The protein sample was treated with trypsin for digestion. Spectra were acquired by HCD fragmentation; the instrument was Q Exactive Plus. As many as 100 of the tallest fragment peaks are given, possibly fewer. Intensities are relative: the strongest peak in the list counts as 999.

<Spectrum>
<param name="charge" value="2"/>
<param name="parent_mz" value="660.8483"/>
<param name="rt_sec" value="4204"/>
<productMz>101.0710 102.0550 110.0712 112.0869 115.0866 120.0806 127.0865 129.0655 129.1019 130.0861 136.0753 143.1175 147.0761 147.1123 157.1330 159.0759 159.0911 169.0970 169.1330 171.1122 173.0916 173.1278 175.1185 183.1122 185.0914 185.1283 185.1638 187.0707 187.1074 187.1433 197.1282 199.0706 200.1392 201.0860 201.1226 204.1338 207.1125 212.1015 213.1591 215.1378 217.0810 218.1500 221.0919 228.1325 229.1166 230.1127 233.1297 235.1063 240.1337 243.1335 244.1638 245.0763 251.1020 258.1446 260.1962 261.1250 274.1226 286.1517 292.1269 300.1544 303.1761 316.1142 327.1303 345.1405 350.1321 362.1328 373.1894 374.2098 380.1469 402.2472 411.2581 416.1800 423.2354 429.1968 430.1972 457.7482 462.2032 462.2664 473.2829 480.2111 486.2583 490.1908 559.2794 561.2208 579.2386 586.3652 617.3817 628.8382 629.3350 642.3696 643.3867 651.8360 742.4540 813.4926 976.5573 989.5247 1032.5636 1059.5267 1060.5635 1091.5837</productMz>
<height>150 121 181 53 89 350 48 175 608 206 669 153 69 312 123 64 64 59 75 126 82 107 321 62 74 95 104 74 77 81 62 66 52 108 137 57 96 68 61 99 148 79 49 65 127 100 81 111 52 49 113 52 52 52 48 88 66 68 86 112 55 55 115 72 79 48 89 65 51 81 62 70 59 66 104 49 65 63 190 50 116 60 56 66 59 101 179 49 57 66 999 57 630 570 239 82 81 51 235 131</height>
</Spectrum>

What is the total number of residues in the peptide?
13 residues long.

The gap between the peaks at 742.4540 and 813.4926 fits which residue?
Gap: 71.0386 | Match: alanine (A) | Residue mass: 71.0371

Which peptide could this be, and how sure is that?
GATN[+0.9840]YAVGLAVQR 99%

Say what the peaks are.
101.0710 -> a2 | 112.0869 -> imm(R-NH3) | 129.0655 -> b2 | 136.0753 -> imm(Y) | 175.1185 -> y1 | 212.1015 -> b3-H2O | 228.1325 -> int AVG | 230.1127 -> b3 | 286.1517 -> y2-NH3 | 303.1761 -> y2 | 327.1303 -> b4-H2O | 345.1405 -> b4 | 350.1321 -> int N[+0.9840]YA | 362.1328 -> int TN[+0.9840]Y-H2O | 380.1469 -> int TN[+0.9840]Y | 402.2472 -> y3 | 473.2829 -> y4 | 490.1908 -> b5-H2O | 579.2386 -> b6 | 586.3652 -> y5 | 643.3867 -> y6 | 651.8360 -> p-H2O++ | 742.4540 -> y7 | 813.4926 -> y8 | 976.5573 -> y9 | 1091.5837 -> y10

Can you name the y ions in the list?
y1, y2, y3, y4, y5, y6, y7, y8, y9 and y10.